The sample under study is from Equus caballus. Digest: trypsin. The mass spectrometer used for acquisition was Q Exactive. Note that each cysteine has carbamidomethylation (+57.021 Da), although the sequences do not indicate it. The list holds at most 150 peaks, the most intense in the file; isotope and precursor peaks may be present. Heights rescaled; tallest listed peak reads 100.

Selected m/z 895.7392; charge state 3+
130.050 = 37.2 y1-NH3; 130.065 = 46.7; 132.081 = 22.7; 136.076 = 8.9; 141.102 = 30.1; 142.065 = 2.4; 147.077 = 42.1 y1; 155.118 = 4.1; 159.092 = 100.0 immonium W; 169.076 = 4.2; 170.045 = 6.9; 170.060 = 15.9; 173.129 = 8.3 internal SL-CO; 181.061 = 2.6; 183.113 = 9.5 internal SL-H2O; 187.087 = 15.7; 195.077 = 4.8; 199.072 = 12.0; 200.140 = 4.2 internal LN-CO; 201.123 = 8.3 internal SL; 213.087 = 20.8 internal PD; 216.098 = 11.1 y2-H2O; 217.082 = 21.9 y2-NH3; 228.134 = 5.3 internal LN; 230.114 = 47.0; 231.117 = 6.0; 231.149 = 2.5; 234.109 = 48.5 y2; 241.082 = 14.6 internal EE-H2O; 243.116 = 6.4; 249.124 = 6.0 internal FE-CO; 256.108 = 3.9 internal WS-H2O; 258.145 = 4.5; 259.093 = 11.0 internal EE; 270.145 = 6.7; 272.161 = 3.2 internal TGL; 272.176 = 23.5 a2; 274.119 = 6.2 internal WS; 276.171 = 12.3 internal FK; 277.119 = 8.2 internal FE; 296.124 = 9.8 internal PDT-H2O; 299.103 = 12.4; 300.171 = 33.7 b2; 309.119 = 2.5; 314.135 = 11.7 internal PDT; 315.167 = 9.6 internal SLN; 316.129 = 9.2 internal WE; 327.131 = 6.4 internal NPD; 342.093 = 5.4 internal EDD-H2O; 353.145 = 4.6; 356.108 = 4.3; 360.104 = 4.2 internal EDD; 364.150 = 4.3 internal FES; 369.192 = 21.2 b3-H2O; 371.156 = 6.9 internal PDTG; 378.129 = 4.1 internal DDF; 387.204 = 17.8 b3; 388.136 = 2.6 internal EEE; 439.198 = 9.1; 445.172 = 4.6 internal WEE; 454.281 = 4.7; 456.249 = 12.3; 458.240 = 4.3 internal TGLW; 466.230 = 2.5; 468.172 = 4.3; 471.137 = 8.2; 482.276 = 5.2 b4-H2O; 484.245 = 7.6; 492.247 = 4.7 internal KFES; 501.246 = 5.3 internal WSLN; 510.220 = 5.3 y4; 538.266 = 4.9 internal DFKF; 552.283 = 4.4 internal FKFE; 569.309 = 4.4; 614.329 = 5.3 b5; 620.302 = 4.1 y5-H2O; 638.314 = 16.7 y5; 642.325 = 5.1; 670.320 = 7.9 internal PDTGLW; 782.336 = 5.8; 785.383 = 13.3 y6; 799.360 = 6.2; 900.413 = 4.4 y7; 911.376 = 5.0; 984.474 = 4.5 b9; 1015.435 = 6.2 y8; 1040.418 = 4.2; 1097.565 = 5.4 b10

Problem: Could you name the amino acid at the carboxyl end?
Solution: It is glutamine (Q).

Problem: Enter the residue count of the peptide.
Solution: 22 residues long.

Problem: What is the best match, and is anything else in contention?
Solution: LWSLNPDTGLWEEEDDFKFESQ
P(correct): 99%

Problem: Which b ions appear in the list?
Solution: b2, b3, b5, b9 and b10.